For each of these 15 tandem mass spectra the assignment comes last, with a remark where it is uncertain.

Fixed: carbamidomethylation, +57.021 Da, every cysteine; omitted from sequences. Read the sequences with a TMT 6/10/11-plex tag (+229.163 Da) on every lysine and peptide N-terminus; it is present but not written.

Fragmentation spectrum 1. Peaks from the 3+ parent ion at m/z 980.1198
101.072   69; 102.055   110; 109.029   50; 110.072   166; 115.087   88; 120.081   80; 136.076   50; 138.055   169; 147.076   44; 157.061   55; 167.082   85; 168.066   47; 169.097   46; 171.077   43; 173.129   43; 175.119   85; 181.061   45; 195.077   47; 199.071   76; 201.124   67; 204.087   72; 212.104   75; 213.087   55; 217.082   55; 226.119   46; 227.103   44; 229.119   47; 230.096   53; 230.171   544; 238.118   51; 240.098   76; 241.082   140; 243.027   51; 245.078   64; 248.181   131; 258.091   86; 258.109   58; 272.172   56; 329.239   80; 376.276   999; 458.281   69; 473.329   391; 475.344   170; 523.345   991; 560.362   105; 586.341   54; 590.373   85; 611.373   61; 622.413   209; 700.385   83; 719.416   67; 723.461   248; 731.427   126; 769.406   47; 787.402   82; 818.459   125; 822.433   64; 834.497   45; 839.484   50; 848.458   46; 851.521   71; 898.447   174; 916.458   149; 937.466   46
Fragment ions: -
Candidate: none found
Neutral mass: 2937.338 Da

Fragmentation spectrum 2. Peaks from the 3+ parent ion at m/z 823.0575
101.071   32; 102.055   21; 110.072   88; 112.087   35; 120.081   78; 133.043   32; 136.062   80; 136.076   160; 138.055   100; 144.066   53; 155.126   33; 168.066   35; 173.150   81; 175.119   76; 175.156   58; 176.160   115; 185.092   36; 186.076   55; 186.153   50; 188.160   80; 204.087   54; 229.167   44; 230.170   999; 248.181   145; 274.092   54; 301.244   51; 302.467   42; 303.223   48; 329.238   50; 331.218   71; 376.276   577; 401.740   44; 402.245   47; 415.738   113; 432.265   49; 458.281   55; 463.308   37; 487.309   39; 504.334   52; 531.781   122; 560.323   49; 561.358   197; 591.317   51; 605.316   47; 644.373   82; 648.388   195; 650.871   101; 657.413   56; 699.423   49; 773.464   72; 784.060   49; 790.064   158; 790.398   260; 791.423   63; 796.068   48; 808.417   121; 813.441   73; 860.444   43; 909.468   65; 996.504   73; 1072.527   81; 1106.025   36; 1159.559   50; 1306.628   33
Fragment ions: -
Candidate: unassigned
Neutral mass: 2466.151 Da

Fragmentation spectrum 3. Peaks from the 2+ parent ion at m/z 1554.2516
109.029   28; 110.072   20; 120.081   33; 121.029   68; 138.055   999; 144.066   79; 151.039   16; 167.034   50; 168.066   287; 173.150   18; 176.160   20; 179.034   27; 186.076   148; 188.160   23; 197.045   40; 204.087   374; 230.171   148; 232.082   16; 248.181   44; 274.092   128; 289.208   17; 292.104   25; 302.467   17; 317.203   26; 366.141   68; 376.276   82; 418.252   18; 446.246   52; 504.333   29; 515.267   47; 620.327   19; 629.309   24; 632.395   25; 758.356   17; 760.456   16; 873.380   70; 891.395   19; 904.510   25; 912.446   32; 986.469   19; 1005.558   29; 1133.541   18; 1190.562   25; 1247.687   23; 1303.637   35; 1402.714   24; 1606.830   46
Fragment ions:
230.17: cleaved tag
376.28: y1
873.38: b6-H3PO4
446.25: b2
515.27: b3-H3PO4
1606.83: y12
1303.64: b10-H3PO4
120.08: immonium F
504.33: y2
1005.56: y7
317.20: b1
904.51: y6
1190.56: b9-H3PO4
632.40: y3
1402.71: b11-H3PO4
629.31: b4-H3PO4
1247.69: y9
986.47: b7-H3PO4
418.25: a2
1133.54: b8-H3PO4
758.36: b5-H3PO4
289.21: a1
760.46: y4
Candidate: SES[Phospho]NEDLFGLVPFDEITGSQQQK isolated at M+1 (high, 98%)
Protein: BMP-2-inducible protein kinase (BMP2K, Q9NSY1)
Neutral mass: 3106.489 Da (M+1 peak)

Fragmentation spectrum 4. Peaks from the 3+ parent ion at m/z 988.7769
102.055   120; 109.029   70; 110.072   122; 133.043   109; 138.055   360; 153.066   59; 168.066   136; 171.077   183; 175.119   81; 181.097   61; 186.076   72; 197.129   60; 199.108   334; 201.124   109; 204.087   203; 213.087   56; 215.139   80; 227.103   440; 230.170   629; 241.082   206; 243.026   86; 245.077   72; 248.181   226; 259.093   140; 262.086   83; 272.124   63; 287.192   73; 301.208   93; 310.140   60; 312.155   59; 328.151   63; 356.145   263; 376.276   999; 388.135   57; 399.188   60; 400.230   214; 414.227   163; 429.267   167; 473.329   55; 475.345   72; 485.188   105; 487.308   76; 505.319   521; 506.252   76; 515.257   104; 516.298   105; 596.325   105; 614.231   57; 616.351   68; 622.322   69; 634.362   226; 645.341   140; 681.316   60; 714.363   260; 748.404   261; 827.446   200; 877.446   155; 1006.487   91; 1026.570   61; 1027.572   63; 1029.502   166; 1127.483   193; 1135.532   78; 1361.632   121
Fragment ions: -
Candidate: unassigned
Neutral mass: 2963.309 Da

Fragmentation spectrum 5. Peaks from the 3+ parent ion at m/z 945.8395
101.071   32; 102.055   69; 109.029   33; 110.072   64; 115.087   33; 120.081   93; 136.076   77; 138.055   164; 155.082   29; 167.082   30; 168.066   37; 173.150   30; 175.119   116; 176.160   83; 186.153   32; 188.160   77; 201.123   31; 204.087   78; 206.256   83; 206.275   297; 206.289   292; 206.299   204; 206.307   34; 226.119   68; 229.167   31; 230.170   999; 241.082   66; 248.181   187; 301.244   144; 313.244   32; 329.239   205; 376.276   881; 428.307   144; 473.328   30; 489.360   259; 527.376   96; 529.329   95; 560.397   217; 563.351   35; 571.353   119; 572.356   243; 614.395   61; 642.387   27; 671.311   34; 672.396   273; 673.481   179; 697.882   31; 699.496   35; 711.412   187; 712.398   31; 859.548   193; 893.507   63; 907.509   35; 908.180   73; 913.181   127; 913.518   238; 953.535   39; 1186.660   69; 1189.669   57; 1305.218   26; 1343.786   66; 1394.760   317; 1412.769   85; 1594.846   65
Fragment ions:
230.17: cleaved tag
376.28: y1
1394.76: b12-H3PO4
672.40: y10^2
489.36: y2
572.36: y8^2
913.52: prec-H3PO4^3 M+1
560.40: y3
859.55: y6
711.41: b5-H3PO4
673.48: y4
913.18: prec-H3PO4^3
571.35: b3
102.06: immonium E
1343.79: y10
1594.85: b14-H3PO4
614.40: a4
953.54: b7-H3PO4
563.35: y8-H2O^2
101.07: immonium Q
697.88: b12-H3PO4^2
642.39: b4
Candidate: GQRAS[Phospho]LEAAIADAEQRGELAIK (high, 99%)
Precursor error: -3.2 ppm
Protein: Keratin, type II cytoskeletal 8 (KRT8, P05787)
Neutral mass: 2834.497 Da

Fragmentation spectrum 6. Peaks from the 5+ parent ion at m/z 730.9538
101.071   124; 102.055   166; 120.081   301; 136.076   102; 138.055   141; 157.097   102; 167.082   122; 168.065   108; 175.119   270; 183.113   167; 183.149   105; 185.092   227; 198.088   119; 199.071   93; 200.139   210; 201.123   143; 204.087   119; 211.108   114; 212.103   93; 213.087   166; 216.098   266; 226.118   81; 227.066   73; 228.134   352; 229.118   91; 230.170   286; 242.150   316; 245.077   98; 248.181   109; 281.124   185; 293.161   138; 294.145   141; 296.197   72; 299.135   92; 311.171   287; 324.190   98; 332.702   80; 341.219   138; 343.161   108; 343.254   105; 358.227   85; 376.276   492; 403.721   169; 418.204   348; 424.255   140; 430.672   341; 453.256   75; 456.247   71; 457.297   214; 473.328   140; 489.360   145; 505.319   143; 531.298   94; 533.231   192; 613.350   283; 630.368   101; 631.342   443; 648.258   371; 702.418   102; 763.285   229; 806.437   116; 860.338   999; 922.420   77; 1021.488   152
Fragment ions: -
Candidate: none found
Neutral mass: 3649.733 Da

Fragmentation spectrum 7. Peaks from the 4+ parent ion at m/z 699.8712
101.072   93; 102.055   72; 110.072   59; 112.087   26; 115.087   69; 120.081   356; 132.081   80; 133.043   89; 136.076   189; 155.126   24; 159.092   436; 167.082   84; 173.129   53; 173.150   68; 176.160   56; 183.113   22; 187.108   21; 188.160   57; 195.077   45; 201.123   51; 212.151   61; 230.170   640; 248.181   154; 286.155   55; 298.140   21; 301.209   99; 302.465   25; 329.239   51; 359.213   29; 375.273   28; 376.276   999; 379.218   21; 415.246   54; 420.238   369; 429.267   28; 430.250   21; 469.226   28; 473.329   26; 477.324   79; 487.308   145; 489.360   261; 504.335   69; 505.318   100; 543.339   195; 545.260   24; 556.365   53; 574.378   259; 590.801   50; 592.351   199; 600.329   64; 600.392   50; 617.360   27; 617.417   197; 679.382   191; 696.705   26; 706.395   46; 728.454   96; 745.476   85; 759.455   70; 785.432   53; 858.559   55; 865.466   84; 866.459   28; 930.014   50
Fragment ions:
376.28: y1
230.17: cleaved tag
420.24: b6-H3PO4^2
120.08: immonium F
489.36: y2
617.42: y3
301.21: b1
728.45: y4-NH3
101.07: immonium Q
745.48: y4
102.06: immonium E
759.46: y10^2
600.33: b4
858.56: y5
590.80: b9-H3PO4^2
930.01: y13^2
600.39: y3-NH3
429.27: b2
469.23: b6^2
112.09: immonium R-NH3
Candidate: AQNGRT[Phospho]PEDERNLFIQQIK isolated at M+1 (high, 99%)
Protein: Cyclic AMP-dependent transcription factor ATF-3 (ATF3, P18847)
Neutral mass: 2795.456 Da (M+1 peak)

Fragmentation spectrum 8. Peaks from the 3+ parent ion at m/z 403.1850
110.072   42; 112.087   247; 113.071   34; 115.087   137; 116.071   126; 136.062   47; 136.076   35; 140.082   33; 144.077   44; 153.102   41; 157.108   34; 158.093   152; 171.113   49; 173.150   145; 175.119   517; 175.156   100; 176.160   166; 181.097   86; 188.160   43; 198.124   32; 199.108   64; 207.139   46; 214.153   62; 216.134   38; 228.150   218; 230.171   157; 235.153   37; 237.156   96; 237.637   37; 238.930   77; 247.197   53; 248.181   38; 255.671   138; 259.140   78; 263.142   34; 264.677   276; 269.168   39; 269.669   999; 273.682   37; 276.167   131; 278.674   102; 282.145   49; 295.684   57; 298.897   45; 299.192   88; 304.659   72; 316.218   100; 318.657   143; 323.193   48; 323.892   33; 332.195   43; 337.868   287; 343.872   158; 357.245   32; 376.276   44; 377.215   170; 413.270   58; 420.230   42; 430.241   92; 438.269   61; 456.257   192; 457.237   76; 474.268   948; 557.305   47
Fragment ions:
474.27: y4
175.12: y1
112.09: immonium R-NH3
228.15: b2-H3PO4^2
456.26: y4-H2O
377.22: y3
230.17: cleaved tag
158.09: y1-NH3
318.66: b3-H3PO4^2
276.17: y2
259.14: y2-NH3
457.24: y4-NH3
557.31: y5-H3PO4
237.64: y4^2
157.11: y1-H2O
Candidate: S[Phospho]RT[Phospho]PTTR (high, 99%)
Precursor error: -2.5 ppm
Protein: Serine/arginine repetitive matrix protein 2 (SRRM2, Q9UQ35)
Neutral mass: 1206.533 Da

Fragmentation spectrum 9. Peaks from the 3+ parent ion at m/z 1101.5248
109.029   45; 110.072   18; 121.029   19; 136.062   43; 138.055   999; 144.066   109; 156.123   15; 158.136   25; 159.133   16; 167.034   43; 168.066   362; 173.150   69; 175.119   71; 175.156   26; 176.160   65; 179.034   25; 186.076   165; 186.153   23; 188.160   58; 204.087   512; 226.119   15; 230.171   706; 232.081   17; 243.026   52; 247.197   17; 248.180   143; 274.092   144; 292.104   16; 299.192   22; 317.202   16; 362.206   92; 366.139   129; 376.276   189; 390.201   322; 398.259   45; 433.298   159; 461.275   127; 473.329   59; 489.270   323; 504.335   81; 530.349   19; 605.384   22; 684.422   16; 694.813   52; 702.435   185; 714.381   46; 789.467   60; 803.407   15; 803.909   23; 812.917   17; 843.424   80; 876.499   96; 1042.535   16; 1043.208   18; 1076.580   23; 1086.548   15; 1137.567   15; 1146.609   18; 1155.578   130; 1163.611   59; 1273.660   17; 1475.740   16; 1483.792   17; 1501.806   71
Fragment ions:
230.17: cleaved tag
489.27: b2
390.20: b1
376.28: y1
702.44: y5
433.30: y2
1155.58: b8-H3PO4
461.28: a2
876.50: y7
362.21: a1
504.34: y3
843.42: b5
1501.81: y13
789.47: y6
1163.61: y10
714.38: b4
1076.58: y9
605.38: y4
1483.79: y13-H2O
1273.66: y11-H2O
684.42: y5-H2O
1086.55: b7
Candidate: CVPQESRS[Phospho]PQRS[Phospho]PLQSAESSPTAGK (fairly high, 90%) / CVPQES[Phospho]RSPQRS[Phospho]PLQSAESSPTAGK (very low, 5%)
The fragments leave the site open.
Precursor error: -1.3 ppm
Protein: Testis-expressed protein 2 (TEX2, Q8IWB9)
Neutral mass: 3301.553 Da

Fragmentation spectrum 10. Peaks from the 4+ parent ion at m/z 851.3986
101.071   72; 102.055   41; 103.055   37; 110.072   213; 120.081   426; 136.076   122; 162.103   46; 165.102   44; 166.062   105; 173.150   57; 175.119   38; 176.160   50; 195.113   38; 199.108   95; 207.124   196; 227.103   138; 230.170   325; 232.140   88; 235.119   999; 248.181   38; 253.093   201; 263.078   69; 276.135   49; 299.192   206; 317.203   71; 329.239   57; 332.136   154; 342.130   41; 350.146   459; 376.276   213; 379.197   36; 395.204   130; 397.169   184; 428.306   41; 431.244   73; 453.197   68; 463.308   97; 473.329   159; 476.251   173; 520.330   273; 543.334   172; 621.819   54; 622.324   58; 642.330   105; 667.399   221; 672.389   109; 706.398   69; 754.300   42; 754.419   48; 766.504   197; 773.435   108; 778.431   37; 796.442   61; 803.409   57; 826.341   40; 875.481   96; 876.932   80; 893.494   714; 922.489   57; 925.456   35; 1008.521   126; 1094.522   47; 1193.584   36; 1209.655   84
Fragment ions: -
Candidate: unknown
Neutral mass: 3401.565 Da

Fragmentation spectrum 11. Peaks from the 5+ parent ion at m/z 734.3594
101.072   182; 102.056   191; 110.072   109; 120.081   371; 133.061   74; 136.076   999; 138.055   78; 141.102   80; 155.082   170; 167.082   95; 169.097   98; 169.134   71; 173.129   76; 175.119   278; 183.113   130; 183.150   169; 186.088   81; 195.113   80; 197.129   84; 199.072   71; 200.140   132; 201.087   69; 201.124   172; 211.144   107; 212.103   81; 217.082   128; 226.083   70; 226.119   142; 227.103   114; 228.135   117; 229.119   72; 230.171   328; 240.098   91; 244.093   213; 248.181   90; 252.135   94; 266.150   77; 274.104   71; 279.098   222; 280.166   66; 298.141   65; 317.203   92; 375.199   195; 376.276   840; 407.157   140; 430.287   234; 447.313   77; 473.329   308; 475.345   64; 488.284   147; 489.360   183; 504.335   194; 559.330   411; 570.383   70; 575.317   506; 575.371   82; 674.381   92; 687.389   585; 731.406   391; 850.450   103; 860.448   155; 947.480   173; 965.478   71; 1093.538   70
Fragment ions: -
Candidate: none found
Neutral mass: 3666.761 Da

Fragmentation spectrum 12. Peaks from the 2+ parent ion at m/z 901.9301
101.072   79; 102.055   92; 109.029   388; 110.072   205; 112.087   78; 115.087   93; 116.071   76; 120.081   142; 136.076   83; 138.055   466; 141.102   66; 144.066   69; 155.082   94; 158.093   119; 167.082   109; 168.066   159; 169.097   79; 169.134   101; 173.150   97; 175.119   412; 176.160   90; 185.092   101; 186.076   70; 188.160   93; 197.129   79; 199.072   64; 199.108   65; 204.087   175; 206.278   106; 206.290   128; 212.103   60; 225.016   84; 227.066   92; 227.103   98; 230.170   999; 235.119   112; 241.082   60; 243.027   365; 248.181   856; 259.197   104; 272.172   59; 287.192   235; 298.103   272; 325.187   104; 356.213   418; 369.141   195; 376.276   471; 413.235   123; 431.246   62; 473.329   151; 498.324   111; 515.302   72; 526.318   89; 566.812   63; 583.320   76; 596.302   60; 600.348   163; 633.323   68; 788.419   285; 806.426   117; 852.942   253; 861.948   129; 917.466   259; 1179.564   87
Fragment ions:
230.17: cleaved tag
356.21: b2-H3PO4
175.12: y1
788.42: y7
917.47: y8
852.94: prec-H3PO4^2
287.19: b1
600.35: y5
120.08: immonium F
413.24: b3-H3PO4
158.09: y1-NH3
259.20: a1
325.19: internal PVQ
102.06: immonium E
526.32: b4-H3PO4
1179.56: y10
101.07: immonium Q
112.09: immonium R-NH3
583.32: y5-NH3
Candidate: GS[Phospho]GIFDESTPVQTR (high, 99%)
Precursor error: +0.3 ppm
Protein: Jupiter microtubule associated homolog 2 (JPT2, Q9H910)
Neutral mass: 1801.846 Da

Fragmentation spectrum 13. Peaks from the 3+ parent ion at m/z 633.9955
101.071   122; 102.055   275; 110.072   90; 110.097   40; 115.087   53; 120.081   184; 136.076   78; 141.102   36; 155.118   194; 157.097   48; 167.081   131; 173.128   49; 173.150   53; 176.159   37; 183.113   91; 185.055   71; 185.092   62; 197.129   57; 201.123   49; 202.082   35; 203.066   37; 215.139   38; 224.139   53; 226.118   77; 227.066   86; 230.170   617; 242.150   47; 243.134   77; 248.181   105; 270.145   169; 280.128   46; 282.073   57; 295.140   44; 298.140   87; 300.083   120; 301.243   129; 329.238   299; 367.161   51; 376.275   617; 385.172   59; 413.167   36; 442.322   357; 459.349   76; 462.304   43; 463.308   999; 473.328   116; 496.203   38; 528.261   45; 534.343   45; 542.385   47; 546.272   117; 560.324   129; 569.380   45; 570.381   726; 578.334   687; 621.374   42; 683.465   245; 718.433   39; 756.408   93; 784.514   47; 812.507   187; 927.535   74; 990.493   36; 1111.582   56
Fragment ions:
463.31: y2
570.38: b3
578.33: y3
230.17: cleaved tag
376.28: y1
442.32: b2
329.24: b1
102.06: immonium E
683.47: b4
812.51: b5
301.24: a1
560.32: y3-H2O
101.07: immonium Q
243.13: internal LE
927.54: b6
185.06: internal DS-H2O
1111.58: b8-H3PO4
242.15: internal LQ
542.39: a3
784.51: a5
215.14: internal LE-CO
203.07: internal DS
990.49: y7-H3PO4
Candidate: VLQLEDDS[Phospho]LDSK (high, 99%)
Precursor error: +0.2 ppm
Protein: WD repeat-containing protein 44 (WDR44, Q5JSH3)
Neutral mass: 1898.965 Da

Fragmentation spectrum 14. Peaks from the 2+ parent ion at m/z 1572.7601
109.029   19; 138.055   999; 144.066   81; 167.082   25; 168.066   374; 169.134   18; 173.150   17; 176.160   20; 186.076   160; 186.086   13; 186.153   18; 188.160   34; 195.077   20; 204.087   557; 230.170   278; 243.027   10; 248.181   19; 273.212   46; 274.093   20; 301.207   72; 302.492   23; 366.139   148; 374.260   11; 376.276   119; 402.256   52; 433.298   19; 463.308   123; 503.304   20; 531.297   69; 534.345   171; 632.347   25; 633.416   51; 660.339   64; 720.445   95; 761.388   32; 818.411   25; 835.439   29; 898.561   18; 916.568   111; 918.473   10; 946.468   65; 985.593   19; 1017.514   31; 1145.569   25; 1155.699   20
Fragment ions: -
Candidate: unassigned
Neutral mass: 3143.506 Da

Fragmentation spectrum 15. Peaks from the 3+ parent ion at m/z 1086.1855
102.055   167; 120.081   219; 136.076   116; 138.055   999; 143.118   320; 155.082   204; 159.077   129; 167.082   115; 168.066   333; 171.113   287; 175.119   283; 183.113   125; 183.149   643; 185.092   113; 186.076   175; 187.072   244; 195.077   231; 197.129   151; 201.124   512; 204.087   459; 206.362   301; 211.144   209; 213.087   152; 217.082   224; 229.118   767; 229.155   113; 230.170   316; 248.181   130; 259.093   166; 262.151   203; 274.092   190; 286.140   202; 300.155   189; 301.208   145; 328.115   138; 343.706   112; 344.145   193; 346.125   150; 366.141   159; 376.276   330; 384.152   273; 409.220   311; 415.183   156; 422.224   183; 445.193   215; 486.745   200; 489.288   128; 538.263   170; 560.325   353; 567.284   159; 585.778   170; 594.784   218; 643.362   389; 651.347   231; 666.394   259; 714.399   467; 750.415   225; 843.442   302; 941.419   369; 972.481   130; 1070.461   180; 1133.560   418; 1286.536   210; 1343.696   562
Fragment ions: -
Candidate: unknown
Neutral mass: 3255.535 Da

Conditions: This one is from Homo sapiens. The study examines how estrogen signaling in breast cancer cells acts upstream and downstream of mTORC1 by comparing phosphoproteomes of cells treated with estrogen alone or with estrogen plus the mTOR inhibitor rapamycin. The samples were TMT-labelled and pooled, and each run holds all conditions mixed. Data acquired on Q Exactive.